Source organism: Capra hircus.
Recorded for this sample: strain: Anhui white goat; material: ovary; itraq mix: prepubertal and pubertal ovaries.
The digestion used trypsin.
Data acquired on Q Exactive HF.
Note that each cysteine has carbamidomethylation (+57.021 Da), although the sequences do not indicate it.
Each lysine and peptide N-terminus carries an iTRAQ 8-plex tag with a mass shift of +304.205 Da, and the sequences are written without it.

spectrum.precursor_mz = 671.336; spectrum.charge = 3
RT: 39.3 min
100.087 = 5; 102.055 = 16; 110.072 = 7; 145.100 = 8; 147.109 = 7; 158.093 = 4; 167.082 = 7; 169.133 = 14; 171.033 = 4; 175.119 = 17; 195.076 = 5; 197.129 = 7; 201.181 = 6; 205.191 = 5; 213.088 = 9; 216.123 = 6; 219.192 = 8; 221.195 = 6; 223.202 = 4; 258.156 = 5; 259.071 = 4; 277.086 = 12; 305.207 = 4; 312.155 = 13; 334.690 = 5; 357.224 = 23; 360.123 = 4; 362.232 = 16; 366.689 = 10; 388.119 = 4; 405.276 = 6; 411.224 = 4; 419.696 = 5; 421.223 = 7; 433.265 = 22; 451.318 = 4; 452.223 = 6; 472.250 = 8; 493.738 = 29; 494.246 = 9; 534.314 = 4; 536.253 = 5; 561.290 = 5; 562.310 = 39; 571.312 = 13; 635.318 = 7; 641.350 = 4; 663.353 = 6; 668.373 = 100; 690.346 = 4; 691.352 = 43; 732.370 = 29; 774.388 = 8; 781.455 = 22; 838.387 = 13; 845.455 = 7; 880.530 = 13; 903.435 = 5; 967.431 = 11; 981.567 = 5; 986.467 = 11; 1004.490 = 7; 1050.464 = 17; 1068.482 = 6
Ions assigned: 175.119 y1, 421.223 y3, 536.253 y4, 635.318 y5, 732.370 y6, 366.689 y6++, 845.455 y7, 362.232 b1, 433.265 b2, 562.310 b3, 691.352 b4, 838.387 b5, 967.431 b6, 1068.482 b7, 158.093 y1-NH3, 258.156 y2-CH4SO, 357.224 y3-CH4SO, 472.250 y4-CH4SO, 668.373 y6-CH4SO, 334.690 y6-CH4SO++, 781.455 y7-CH4SO, 880.530 y8-CH4SO, 981.567 y9-CH4SO, 774.388 b5-CH4SO, 903.435 b6-CH4SO, 1050.464 b7-H2O, 405.276 a2, 534.314 a3, 312.155 int(PVD), 411.224 int(PVDV), 102.055 Imm-E
Ranking:
- GAEEM[Oxidation]ETVIPVDVM[Oxidation]R 99%
PTMs: oxidation on M5 and oxidation on M14 | Molecular formula: C77[13C]7H142N21[15N]O30S2 | Backbone bonds with an ion: 13 of 14 | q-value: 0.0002 | Neutral mass: 2010.986 Da | Residues whose order the peaks leave open: V13-M14